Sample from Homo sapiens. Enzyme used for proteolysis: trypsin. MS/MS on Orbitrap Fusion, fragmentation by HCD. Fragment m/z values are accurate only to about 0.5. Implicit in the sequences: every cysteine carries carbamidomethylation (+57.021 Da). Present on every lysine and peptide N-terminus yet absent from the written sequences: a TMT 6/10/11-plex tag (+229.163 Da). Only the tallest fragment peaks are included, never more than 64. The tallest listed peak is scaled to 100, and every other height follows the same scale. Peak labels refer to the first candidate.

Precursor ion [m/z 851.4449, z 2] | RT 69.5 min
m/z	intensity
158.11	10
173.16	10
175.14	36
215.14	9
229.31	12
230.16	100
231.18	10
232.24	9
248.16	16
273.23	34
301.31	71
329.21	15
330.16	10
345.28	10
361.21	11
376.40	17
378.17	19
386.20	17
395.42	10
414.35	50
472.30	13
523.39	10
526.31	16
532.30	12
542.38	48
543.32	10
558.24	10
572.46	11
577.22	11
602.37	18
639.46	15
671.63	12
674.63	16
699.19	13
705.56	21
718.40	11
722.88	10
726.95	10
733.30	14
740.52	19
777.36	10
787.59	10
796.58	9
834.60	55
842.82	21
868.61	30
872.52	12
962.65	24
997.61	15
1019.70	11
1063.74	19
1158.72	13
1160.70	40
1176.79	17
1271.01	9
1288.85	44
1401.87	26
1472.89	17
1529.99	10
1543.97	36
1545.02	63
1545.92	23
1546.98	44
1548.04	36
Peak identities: 175.14 [y1 +R], 232.24 [y2 +G], 395.42 [y3 +Y], 526.31 [y4 +M], 639.46 [y5 +L], 740.52 [y6 +T], 868.61 [y7 +Q], 997.61 [y8 +E], 1160.70 [y9 +Y], 1288.85 [y10 +Q], 1401.87 [y11 +L], 301.31 [b1 +A], 414.35 [b2 +L], 542.38 [b3 +Q], 705.56 [b4 +Y], 834.60 [b5 +E], 962.65 [b6 +Q], 1063.74 [b7 +T], 1176.79 [b8 +L], 1158.72 [b8-H2O], 273.23 [a1], 842.82 [precursor-H2O(2+)], 543.32 [b3 iso1]
Proposed peptide: ALQYEQTLMYGR 99%
Modifications: only the fixed ones | Molecular formula: C73[13C]4H121N18[15N]O22S | Error: -0.4 ppm | Matched intensity: 47% | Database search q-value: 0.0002 | Measured neutral mass: 1700.875 Da | Order not shown by the fragments: none